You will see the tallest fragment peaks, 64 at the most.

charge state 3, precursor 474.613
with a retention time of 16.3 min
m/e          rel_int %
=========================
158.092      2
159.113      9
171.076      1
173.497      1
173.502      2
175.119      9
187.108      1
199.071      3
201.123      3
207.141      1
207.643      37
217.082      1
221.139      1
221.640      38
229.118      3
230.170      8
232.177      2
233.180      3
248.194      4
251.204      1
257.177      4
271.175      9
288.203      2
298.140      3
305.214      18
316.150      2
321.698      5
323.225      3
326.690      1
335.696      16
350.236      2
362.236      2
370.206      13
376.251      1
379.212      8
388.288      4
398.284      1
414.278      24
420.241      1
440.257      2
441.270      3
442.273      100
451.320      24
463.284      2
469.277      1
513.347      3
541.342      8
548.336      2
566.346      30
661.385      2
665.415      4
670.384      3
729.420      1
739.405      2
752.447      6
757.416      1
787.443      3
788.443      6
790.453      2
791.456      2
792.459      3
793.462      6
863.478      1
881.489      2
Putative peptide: [+304.2071]-HVESVDK[+304.2071]
Estimated confidence: 99%
Could also be: none in contention
Monoisotopic mass: 1420.8171 Da; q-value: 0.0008; Precursor neutral mass: 1420.817 Da
Explained peaks: 159.113 is internal SV-CO, 187.108 is internal SV, 199.071 is internal ES-H2O, 201.123 is internal VE-CO, 217.082 is internal ES, 221.640 is b1^2+, 229.118 is internal VE, 271.175 is b2^2+, 298.140 is internal VES-H2O, 305.214 is intact tag, 316.150 is internal VES, 326.690 is b3-H2O^2+, 335.696 is b3^2+, 370.206 is b4-H2O^2+, 379.212 is b4^2+, 414.278 is a1, 442.273 is b1, 451.320 is y1, 513.347 is a2, 541.342 is b2, 548.336 is y2-H2O, 566.346 is y2, 665.415 is y3, 670.384 is b3, 729.420 is a4, 739.405 is b4-H2O, 752.447 is y4, 757.416 is b4, 863.478 is y5-H2O, 881.489 is y5

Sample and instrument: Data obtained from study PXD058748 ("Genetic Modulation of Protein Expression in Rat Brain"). The specimen is from Rattus norvegicus. Sample conditions: material: whole brain. Enzyme: trypsin. The measurements used Orbitrap Fusion as the mass spectrometer and HCD for fragmentation.